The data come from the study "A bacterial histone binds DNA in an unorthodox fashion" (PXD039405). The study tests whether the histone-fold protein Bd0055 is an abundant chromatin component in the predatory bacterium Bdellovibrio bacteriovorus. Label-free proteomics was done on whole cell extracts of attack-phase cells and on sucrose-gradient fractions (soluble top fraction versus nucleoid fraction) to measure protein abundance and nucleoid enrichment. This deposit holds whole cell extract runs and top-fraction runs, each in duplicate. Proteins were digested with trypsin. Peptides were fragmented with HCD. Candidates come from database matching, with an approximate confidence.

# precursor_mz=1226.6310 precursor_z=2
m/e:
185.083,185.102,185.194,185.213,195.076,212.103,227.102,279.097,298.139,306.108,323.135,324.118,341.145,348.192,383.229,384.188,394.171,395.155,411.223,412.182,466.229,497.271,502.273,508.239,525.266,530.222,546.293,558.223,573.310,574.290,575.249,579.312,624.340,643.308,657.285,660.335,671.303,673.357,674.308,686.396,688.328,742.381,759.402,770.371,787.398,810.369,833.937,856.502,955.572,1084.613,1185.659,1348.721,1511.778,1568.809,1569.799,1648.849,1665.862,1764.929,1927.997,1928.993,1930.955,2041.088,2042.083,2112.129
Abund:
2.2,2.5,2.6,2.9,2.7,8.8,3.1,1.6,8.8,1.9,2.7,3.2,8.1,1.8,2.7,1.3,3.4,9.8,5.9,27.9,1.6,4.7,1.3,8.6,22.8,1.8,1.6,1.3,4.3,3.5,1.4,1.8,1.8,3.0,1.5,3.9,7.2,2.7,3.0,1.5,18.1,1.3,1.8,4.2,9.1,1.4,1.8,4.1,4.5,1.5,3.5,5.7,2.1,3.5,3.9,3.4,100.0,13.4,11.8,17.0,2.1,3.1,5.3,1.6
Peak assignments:
mz,ion
502.273,y4+
573.310,y5+
686.396,y6+
856.502,y8+
955.572,y9+
1084.613,y10+
1185.659,y11+
1348.721,y12+
1511.778,y13+
1568.809,y14+
1665.862,y15+
1764.929,y16+
1927.997,y17+
2041.088,y18+
2112.129,y19+
212.103,b2+
341.145,b3+
412.182,b4+
525.266,b5+
688.328,b6+
787.398,b7+
195.076,b2-NH3+
323.135,b3-H2O+
324.118,b3-NH3+
394.171,b4-H2O+
395.155,b4-NH3+
508.239,b5-NH3+
671.303,b6-NH3+
770.371,b7-NH3+
384.188,a4+
497.271,a5+
660.335,a6+
759.402,a7+
227.102,int PE
298.139,int PEA
348.192,int AIY
411.223,int PEAI
574.290,int PEAIY
673.357,int PEAIYV
1569.799,y14+ isotope
1928.993,y17+ isotope
2042.083,y18+ isotope
Leading candidate: NPEAIYVPGYYTEVGLIAQQAR (firm, 99%)
Elemental formula: C112H170N28O34
Calculated mass: 2451.2434 Da
Explained intensity: 89%
Bonds covered: 16 of 21